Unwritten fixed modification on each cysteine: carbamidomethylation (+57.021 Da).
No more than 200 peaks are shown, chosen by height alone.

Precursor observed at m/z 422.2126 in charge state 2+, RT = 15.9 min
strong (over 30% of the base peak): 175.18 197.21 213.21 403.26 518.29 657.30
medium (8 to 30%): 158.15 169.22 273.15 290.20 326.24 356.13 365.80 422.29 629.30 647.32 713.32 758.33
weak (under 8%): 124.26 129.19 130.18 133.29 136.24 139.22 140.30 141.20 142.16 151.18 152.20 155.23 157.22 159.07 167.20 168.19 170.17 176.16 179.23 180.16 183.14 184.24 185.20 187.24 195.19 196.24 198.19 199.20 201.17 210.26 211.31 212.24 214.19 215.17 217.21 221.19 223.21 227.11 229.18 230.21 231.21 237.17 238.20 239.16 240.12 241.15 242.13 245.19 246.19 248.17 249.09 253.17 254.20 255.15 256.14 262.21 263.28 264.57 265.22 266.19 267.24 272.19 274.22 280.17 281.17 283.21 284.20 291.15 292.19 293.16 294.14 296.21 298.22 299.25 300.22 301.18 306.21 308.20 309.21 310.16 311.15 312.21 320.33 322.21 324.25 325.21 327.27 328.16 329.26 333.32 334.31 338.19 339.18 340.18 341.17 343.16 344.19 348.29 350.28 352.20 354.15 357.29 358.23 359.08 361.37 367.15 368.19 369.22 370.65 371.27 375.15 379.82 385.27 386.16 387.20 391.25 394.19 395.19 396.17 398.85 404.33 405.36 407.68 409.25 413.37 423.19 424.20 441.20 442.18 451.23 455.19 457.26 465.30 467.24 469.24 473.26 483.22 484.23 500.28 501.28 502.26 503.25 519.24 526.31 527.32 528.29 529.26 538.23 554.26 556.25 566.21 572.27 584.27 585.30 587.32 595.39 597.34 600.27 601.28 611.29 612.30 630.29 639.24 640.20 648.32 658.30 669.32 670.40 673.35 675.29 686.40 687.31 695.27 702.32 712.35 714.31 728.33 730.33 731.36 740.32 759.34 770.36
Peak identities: 175.18: y1 | 290.20: y2 | 403.26: y3 | 518.29: y4 | 229.18: b2 | 326.24: b3 | 441.20: b4 | 554.26: b5 | 669.32: b6 | 157.22: y1-H2O | 158.15: y1-NH3 | 273.15: y2-NH3 | 501.28: y4-NH3 | 201.17: a2 | 298.22: a3 | 526.31: a5 | 404.33: y3 isotope | 442.18: b4 isotope | 502.26: y4-NH3 isotope | 519.24: y4 isotope | 670.40: b6 isotope
Peptide: EVPDLDR
Match probability: 65%
Also possible: DLPDEVR [35%]
Neutral mass: 842.411 Da

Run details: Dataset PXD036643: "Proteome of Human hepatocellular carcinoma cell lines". The material is from Homo sapiens. Cells lysed in T-PER with sonication, FASP trypsin digestion, high-pH reversed-phase tip fractionation into six fractions; nanoLC C18 80-min gradient on Orbitrap Fusion Lumos, DDA with HCD and ion-trap MS2. Experimental condition: run type: fraction series; strain: HCCLM3; material: cultured cells; health: hepatocellular carcinoma; medium: DMEM with 10% fetal bovine serum; extract: whole-cell lysate tryptic peptides, high-pH reversed-phase fractionated; fraction: 1. Digestion protease: trypsin. The technique used to fragment the peptides was HCD. Low-resolution MS/MS; allow 0.5 m/z on fragment masses.